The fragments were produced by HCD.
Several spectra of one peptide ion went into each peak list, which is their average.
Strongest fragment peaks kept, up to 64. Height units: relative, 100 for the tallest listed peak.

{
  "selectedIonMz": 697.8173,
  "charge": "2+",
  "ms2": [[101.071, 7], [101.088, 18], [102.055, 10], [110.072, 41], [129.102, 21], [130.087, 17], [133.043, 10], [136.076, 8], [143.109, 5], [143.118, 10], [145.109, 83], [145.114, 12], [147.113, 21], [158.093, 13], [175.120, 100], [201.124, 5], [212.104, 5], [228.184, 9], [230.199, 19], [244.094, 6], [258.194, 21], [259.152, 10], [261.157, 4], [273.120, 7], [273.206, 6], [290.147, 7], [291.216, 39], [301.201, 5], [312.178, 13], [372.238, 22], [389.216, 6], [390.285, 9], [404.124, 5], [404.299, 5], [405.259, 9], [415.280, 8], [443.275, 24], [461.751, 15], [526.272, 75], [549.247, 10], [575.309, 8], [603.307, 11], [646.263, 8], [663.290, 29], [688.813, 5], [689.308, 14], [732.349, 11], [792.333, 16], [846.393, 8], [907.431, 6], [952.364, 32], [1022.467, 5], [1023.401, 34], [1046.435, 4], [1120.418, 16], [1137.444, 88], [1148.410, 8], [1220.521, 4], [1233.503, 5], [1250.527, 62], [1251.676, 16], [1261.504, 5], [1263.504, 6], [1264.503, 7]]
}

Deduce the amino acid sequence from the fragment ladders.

Precursor neutral mass is 1393.620 Da (m/z 697.8173, charge state 2+).

y series | from C-terminus | start H2O + H+ (19.018):
y1 175.120: +156.102 = R
y2 290.147: +115.027 = D
y3 389.216: +99.069 = V
y ion 549.247: +160.031 = a mass that would fit C + G
y ion 663.290: +114.043 = N
y ion 792.333: +129.043 = E
y ion 952.364: +160.031 = a mass that would fit C + G
y ion 1023.401: +71.037 = A
y ion 1137.444: +114.043 = N
Gap from the last y ion to MH+: 257.18 = L/I with the terminal +144.10

Here is the b series, read from the N-terminus and starting from a proton (1.007):
b1 258.194: +257.187 = L/I with the terminal +144.10
b2 372.238: +114.044 = N
b3 443.275: +71.037 = A
b ion 603.307: +160.032 = a mass that would fit C + G
b ion 732.349: +129.042 = E
b ion 846.393: +114.044 = N
b ion 1220.521: +374.128 = a gap of unknown composition
Gap between the last b ion and the whole peptide (MH+, less water): 156.10 = R

The steps fix (itraq4)-LNA[160.032]EN[160.031]VDR, where a mass stands for residues that they leave open. L = Leu or Ile.

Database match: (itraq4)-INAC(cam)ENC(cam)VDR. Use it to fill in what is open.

Gap 160.032 -> C(cam) (160.031)
Gap 160.031 -> C(cam) (160.031)
Calculated mass 1393.620 Da; observed 1393.620 Da.

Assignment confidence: 0.99
Annotated peaks:
- 175.120: y1
- 1137.444: y9
- 145.109: cleaved tag
- 1023.401: y8
- 952.364: y7
- 663.290: y5
- 443.275: b3
- 372.238: b2
- 258.194: b1
- 230.199: a1
- 792.333: y6
- 1120.418: y9-NH3
- 689.308: precursor-NH3++
- 158.093: y1-NH3
- 603.307: b4
- 732.349: b5
- 133.043: immonium C(cam)
- 549.247: y4
- 102.055: immonium E
- 415.280: a3
- 846.393: b6
- 646.263: y5-NH3
- 575.309: a4
- 290.147: y2
- 273.120: y2-NH3
- 389.216: y3
- 244.094: int. EN
- 688.813: precursor-H2O++
- 404.124: int. C(cam)EN
- 1220.521: b9